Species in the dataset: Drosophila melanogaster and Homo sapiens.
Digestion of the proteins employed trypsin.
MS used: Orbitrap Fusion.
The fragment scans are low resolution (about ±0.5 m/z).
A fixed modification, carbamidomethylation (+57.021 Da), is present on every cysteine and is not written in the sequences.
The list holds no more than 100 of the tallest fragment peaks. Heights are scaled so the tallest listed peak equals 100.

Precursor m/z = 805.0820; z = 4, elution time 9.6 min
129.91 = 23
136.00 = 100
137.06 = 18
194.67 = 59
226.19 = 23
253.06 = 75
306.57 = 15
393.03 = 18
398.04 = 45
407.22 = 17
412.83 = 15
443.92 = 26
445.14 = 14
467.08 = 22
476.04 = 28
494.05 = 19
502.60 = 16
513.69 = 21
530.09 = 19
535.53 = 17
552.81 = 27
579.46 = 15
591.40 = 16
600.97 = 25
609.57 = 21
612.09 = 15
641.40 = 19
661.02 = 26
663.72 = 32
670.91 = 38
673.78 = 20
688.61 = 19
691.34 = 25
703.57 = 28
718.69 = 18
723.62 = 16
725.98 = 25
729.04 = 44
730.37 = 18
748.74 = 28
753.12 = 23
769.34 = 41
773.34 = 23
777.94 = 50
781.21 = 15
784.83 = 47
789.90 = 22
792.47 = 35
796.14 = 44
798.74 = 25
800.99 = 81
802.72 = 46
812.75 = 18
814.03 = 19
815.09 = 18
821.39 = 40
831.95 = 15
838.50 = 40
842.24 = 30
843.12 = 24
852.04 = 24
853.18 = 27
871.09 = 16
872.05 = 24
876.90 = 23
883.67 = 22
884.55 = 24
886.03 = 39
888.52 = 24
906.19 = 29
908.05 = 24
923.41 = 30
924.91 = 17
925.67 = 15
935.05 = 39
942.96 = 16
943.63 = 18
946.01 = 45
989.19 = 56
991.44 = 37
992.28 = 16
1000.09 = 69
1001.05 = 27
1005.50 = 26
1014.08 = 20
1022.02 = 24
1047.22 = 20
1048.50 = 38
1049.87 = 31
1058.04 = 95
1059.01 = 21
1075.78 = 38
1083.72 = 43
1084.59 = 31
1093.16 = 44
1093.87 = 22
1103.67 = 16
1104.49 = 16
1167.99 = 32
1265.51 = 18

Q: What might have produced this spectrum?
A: DHSTGGGNSGYADNNESNNHWNNSQGDGRR (confident, 99%)

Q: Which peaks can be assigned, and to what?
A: Imm-Y = 136.00, y3²⁺ = 194.67, b2 = 253.06, b9²⁺ = 407.22, b12²⁺ = 552.81, b7 = 612.09, y19³⁺ = 729.04, y21³⁺ = 802.72, y14²⁺ = 821.39, y15²⁺ = 886.03, y16²⁺ = 942.96, y28³⁺ = 989.19, y17²⁺ = 1000.09, y19²⁺ = 1093.16, b12 = 1104.49, b24²⁺ = 1265.51

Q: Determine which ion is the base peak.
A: The m/z 136.00 peak is Imm-Y, meaning the immonium ion of tyrosine.

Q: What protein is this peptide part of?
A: Caprin homolog (Capr, Q9I7D3, Drosophila melanogaster), residues 775 to 804.